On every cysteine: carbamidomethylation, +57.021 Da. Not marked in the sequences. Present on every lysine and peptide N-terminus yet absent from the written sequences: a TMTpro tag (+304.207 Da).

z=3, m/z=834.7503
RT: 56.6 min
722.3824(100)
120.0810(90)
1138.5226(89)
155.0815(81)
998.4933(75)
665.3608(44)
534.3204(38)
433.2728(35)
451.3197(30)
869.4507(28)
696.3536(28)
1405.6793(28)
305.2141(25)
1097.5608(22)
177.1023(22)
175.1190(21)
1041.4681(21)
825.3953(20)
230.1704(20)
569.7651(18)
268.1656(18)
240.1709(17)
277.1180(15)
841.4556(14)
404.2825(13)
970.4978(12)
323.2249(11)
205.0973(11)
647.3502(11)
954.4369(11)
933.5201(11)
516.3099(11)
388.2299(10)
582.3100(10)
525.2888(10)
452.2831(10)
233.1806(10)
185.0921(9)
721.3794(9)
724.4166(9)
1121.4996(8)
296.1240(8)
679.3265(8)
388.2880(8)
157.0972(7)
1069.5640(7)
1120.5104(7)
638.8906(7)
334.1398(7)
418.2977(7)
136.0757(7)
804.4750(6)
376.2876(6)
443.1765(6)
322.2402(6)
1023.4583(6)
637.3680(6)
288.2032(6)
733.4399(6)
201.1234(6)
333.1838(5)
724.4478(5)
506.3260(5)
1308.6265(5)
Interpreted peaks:
- 175.1190: y1+ +R
- 388.2299: y3+ +NV
- 525.2888: y4+ +H
- 582.3100: y5+ +G
- 696.3536: y6+ +N
- 825.3953: y7+ +E
- 954.4369: y8+ +E
- 1041.4681: y9+ +S
- 1138.5226: y10+ +P
- 569.7651: y10++
- 1308.6265: y12+ +GL
- 1405.6793: y13+ +P
- 433.2728: b1+ +Q
- 534.3204: b2+ +T
- 665.3608: b3+ +M
- 722.3824: b4+ +G
- 869.4507: b5+ +F
- 998.4933: b6+ +E
- 1097.5608: b7+ +V
- 679.3265: y6-NH3+
- 1023.4583: y9-H2O+
- 1120.5104: y10-H2O+
- 1121.4996: y10-NH3+
- 516.3099: b2-H2O+
- 647.3502: b3-H2O+
- 506.3260: a2+
- 637.3680: a3+
- 841.4556: a5+
- 970.4978: a6+
- 1069.5640: a7+
- 155.0815: internal-PG
- 157.0972: internal-PS-CO
- 177.1023: internal-GF-CO
- 185.0921: internal-PS
- 205.0973: internal-GF
- 268.1656: internal-PGL
- 277.1180: internal-FE
- 334.1398: internal-GFE
- 443.1765: internal-PSEE
- 120.0810: imm. F
- 305.2141: tag ion
Likeliest peptide: QTMGFEVPGLPSEENGHNVR
How sure: very high
PTMs: only the fixed ones; Calculated mass: 2501.2294 Da; Precursor error: -0.1 ppm; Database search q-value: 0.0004; Protein match: HBS1-like protein (Hbs1l, Q6AXM7); Location: 165-184; Organism: Rattus norvegicus; Neutral mass: 2501.229 Da; Residues whose order the peaks leave open: G9-L10, N18-V19

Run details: The biological material was derived from Rattus norvegicus. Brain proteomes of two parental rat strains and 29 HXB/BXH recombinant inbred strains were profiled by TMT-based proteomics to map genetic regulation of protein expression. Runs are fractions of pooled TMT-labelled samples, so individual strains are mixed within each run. Conditions of this sample: material: whole brain. Peptides were produced with trypsin as the protease. Which instrument and fragmentation? Orbitrap Fusion and HCD.